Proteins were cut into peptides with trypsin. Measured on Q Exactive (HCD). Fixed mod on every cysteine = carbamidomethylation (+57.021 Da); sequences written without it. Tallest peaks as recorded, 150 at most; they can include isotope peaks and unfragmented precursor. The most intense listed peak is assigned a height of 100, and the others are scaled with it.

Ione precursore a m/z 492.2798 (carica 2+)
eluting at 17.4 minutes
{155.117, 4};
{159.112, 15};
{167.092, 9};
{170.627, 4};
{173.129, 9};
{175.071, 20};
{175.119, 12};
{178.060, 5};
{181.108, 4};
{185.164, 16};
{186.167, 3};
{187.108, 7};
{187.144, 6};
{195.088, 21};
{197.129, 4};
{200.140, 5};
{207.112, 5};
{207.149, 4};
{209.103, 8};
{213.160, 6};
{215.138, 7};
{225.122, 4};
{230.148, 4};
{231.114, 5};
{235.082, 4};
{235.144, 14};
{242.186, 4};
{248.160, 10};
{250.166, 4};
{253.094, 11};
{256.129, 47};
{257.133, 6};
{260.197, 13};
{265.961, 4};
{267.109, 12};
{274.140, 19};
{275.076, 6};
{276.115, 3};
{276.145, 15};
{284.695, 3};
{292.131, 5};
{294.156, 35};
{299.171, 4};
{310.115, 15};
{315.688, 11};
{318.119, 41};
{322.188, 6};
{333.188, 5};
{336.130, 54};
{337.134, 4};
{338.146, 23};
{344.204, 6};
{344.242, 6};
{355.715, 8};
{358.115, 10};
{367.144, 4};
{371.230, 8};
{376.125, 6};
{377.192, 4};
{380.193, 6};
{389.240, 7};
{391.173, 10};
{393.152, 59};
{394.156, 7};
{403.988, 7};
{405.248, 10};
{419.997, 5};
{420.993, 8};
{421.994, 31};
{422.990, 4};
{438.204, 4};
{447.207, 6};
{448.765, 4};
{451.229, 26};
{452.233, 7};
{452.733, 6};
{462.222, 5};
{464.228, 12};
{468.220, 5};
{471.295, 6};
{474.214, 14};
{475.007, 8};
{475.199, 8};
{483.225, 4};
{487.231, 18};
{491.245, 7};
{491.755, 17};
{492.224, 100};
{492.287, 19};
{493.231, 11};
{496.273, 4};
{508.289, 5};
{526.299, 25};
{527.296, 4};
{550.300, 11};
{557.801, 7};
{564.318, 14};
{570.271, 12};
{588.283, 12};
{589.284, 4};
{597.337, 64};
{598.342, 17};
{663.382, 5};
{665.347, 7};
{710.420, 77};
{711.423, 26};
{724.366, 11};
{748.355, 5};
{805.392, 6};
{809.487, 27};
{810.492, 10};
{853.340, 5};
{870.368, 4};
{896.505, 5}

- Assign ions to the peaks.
  - b2, 175.071
- y2-H2O, 242.186
- b3-H2O, 256.129
- b3-H2O isotope, 257.133
- y2, 260.197
- b3, 274.140
- y5^2+, 299.171
- IAH internal, 322.188
- AHE internal, 338.146
- y6^2+, 355.715
- y3-H2O, 371.230
- HEL internal, 380.193
- y3, 389.240
- y7^2+, 405.248
- y8^2+, 448.765
- IAHE internal, 451.229
- IAHE internal isotope, 452.233
- y4-H2O, 508.289
- y4, 526.299
- y5, 597.337
- y5 isotope, 598.342
- y6, 710.420
- y6 isotope, 711.423
- b7, 724.366
- y7, 809.487
- y7 isotope, 810.492

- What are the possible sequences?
  1. SSVIAHELK [99%]

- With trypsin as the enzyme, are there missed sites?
  It has none.

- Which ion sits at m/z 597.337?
  m/z 597.337 represents y5, namely the last 5 residues (AHELK), charge 1+.

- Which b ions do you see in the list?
  b2, b3 and b7.